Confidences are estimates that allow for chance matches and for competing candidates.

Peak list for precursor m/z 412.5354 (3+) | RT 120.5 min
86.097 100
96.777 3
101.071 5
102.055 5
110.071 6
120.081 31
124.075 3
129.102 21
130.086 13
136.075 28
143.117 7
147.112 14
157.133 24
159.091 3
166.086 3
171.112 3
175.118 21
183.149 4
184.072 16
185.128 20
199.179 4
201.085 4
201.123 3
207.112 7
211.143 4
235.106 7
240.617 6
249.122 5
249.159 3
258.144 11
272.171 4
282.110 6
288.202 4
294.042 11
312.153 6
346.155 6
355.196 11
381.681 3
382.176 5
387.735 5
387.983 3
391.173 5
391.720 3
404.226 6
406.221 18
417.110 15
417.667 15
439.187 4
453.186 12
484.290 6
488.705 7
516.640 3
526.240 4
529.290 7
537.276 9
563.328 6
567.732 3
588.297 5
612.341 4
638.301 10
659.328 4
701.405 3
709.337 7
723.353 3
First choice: no peptide assigned
Measured neutral mass: 1234.584 Da

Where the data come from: Proteins were subjected to digestion with trypsin. Mass spectrometer Q Exactive, fragmentation HCD.